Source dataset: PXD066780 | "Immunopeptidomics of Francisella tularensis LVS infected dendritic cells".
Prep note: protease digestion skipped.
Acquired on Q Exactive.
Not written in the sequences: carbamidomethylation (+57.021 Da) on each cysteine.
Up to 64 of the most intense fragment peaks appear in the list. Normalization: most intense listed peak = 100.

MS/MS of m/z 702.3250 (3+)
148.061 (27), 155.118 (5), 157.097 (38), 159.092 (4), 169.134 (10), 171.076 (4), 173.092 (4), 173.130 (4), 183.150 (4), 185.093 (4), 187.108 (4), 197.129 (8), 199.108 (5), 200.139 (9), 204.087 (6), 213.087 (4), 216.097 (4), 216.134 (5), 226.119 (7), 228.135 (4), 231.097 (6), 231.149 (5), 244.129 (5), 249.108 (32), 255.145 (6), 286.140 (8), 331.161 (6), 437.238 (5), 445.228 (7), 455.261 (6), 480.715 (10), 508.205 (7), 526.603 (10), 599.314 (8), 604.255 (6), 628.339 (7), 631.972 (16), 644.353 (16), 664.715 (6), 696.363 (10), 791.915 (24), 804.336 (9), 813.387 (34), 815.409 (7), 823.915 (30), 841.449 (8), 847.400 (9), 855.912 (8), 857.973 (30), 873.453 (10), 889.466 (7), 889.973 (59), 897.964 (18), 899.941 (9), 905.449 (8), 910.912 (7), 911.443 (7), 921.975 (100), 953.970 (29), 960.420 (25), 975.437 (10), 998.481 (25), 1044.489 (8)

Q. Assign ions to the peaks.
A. y1 at 148.06, y2 at 249.11, y8 at 911.44, y9 at 998.48, b2 at 157.10, b3 at 286.14, b8 at 813.39, b9 at 960.42, b9 2+ at 480.72, b16 2+ at 847.40, y2-H2O at 231.10, y4-H2O at 508.21

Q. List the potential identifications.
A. GVEAARDNM[Oxidation]FSGSKINYTE - 0.99

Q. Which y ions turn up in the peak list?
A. y1, y2, y8 and y9.